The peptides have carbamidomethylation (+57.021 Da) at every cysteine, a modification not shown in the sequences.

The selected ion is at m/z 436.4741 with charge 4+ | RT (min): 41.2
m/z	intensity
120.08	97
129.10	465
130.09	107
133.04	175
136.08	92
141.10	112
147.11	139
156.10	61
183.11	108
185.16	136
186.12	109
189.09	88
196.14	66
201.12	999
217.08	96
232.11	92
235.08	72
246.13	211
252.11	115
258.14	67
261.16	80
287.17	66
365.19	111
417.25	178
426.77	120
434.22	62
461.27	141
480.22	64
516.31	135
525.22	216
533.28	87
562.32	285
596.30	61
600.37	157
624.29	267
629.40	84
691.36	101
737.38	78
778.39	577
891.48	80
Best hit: DLNHICVISETGKEK (high)
Formula: C73H123N21O26S; Mass error: +0.2 ppm; Explained intensity: 63%; Cleavages seen: 7 of 14; From protein: Hypoxanthine phosphoribosyltransferase (hprt1, A0A8P4K156); Organism: Dicentrarchus labrax; Observed mass: 1741.867 Da; Order not shown by the fragments: D1-H4, I5-V7, G12-E14
Peak annotations:
y1-H2O 129.10
y1-NH3 130.09
imm C(cam) 133.04
y1 147.11
int GK 186.12
int SE-CO 189.09
a2 201.12
int SE 217.08
int NH 252.11
y2-H2O 258.14
int TGK 287.17
int LNH 365.19
y4 461.27
b4 480.22
int NHIC 525.22
y5 562.32
y6 691.36
y7 778.39
y8 891.48

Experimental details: Biological source: Dicentrarchus labrax. Sample details: material: liver; time: 85 days of feeding. The enzyme used for digestion was trypsin. The mass spectrometer was Q Exactive.